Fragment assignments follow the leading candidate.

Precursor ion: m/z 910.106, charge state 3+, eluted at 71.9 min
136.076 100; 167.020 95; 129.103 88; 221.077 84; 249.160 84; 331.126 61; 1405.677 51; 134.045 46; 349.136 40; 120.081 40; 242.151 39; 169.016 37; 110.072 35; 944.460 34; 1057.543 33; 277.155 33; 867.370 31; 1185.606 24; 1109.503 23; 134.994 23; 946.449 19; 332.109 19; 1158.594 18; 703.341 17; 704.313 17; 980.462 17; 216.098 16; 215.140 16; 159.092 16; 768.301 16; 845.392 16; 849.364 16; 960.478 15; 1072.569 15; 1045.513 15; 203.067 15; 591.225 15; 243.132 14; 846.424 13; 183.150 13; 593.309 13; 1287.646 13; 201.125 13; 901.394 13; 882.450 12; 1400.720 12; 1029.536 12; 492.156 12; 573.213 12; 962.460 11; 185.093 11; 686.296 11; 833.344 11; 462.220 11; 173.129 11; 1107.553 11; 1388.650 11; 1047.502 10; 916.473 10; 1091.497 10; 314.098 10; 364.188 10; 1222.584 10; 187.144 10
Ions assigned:
m/z 120.081: imm(F)
m/z 134.045: y_1
m/z 136.076: imm(Y)
m/z 185.093: internal PS
m/z 187.144: internal LT-CO
m/z 203.067: y_2-H2O
m/z 215.140: internal LT
m/z 216.098: internal QS
m/z 221.077: y_2
m/z 242.151: internal IQ
m/z 249.160: a_2
m/z 277.155: b_2
m/z 331.126: y_3-H2O
m/z 332.109: y_3-NH3
m/z 349.136: y_3
m/z 364.188: b_3
m/z 462.220: y_4
m/z 703.341: y_12++
m/z 768.301: b_7
m/z 849.364: b_8-H2O
m/z 867.370: b_8
m/z 960.478: y_8
m/z 980.462: b_9
m/z 1091.497: b_10-H2O
m/z 1107.553: y_9
m/z 1109.503: b_10
m/z 1222.584: b_11
m/z 1388.650: y_12-NH3
m/z 1405.677: y_12
Best candidate: LYSSSDDVIELTPSNFNREVIQSD
P(correct): 99%
Close rivals: none found
Modifications: none | Elemental formula: C117H182N30O45 | Matched intensity: 54% | Backbone bonds with an ion: 14 of 23 | Source protein: Protein disulfide-isomerase A6 (PDIA6, Q15084) | Taxon: Homo sapiens | Neutral mass: 2727.296 Da

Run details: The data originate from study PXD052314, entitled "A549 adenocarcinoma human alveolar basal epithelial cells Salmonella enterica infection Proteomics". Species in the dataset: Escherichia coli and Homo sapiens. Recorded for this sample: strain: A549; material: cells. No protease was used to prepare these peptides. Fragmentation by HCD; spectra measured on Orbitrap Exploris 480.